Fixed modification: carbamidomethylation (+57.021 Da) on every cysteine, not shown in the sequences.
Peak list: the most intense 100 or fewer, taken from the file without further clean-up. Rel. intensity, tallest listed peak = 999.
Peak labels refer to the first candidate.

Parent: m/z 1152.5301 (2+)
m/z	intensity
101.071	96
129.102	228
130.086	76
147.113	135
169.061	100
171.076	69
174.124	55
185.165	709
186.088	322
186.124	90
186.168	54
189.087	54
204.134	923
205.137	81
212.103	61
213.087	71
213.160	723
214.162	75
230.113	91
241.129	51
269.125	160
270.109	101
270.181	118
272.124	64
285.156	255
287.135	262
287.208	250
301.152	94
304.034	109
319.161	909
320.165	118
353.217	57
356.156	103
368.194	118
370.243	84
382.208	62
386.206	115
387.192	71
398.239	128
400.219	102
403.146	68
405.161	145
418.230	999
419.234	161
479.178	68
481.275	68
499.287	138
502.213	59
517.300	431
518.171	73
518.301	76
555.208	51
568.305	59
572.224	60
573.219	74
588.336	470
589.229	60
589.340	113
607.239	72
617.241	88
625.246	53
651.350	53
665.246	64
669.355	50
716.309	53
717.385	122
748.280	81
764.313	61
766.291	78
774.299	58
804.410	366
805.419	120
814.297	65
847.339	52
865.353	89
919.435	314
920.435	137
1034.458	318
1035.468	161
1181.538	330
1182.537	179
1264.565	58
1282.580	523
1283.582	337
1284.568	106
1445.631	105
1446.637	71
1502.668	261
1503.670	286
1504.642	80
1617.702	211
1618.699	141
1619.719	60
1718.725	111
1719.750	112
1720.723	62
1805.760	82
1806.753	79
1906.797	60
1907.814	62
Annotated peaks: 147.113 y1 +K, 204.134 y2 +G, 319.161 y3 +D, 418.230 y4 +V, 517.300 y5 +V, 588.336 y6 +A, 717.385 y7 +E, 804.410 y8 +S, 919.435 y9 +D, 1034.458 y10 +D, 1181.538 y11 +F, 1282.580 y12 +T, 1445.631 y13 +Y, 1502.668 y14 +G, 1617.702 y15 +D, 1718.725 y16 +T, 1805.760 y17 +S, 1906.797 y18 +T, 213.160 b2 +IV, 270.181 b3 +G, 398.239 b4 +Q, 499.287 b5 +T, 129.102 y1-H2O, 130.086 y1-NH3, 186.124 y2-H2O, 301.152 y3-H2O, 400.219 y4-H2O, 1264.565 y12-H2O, 481.275 b5-H2O, 568.305 b6-H2O, 669.355 b7-H2O, 185.165 a2, 370.243 a4, 171.076 int(TS-H2O), 186.088 int(GQ), 189.087 int(TS), 212.103 int(QT-H2O), 230.113 int(QT), 269.125 int(GQT-H2O), 272.124 int(VDG), 285.156 int(VGQ), 287.135 int(GQT), 386.206 int(VGQT), 403.146 int(DSEA), 405.161 int(TSTD), 479.178 int(TFDD), 101.071 immonium Q, 186.168 a2 isotope, 205.137 y2 isotope, 214.162 b2 isotope, 320.165 y3 isotope, 419.234 y4 isotope, 518.301 y5 isotope, 589.340 y6 isotope, 805.419 y8 isotope, 920.435 y9 isotope, 1035.468 y10 isotope, 1182.537 y11 isotope, 1283.582 y12 isotope, 1446.637 y13 isotope, 1503.670 y14 isotope, 1618.699 y15 isotope, 1806.753 y17 isotope, 1907.814 y18 isotope
Putative IDs:
1. IVGQTSTDGYTFDDSEAVVDGK (prob. 99%)
PTMs: none
Chemical formula: C98H150N24O40
Calculated monoisotopic mass: 2303.0441 Da
Intensity explained: 83%
From protein: Flavodoxin (fldA, A0AAI8MQU1)
Order not fixed by the main ion series: I1-V2

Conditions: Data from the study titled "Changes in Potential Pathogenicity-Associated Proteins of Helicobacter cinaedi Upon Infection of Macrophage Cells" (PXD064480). The analysed material came from Helicobacter cinaedi CCUG 18818 = ATCC BAA-847. Sample conditions: strain: ATCC BAA-847. Cleaved with trypsin. Analysis was carried out on Q Exactive HF.